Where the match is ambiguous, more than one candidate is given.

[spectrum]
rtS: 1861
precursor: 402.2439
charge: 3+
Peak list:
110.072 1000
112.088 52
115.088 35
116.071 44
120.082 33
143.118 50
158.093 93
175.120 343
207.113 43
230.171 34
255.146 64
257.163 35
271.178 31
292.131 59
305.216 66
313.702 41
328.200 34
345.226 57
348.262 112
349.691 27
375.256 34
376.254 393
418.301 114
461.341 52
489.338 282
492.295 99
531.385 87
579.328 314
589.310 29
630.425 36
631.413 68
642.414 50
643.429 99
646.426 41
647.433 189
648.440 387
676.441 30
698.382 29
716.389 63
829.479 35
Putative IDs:
1. [+304.2071]-ALHSFGIR - 99%
Modified residues: a TMTpro tag on the N-terminus
Monoisotopic mass: 1203.7049 Da
Bonds covered: 6 of 7
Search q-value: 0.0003
Protein: Tubulin-specific chaperone cofactor E-like protein (Tbcel, Q8C5W3)
Protein positions: 405-412
Precursor neutral mass: 1203.710 Da
Order not fixed by the main ion series: G6-I7
Fragment annotation: 175.120 (y1); 345.226 (y3); 492.295 (y4); 579.328 (y5); 716.389 (y6); 829.479 (y7); 376.254 (b1); 489.338 (b2); 313.702 (b3 2+); 158.093 (y1-NH3); 271.178 (y2-NH3); 328.200 (y3-NH3); 698.382 (y6-H2O); 349.691 (y6-H2O 2+); 348.262 (a1); 461.341 (a2); 292.131 (internal-SFG); 110.072 (imm(H)); 112.088 (imm(R-NH3)); 120.082 (imm(F)); 305.216 (tag ion)

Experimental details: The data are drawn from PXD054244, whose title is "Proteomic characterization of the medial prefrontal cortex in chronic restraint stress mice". Sample organism: Mus musculus. Peptides were produced with trypsin as the protease. For these measurements the instrument was Orbitrap Fusion Lumos.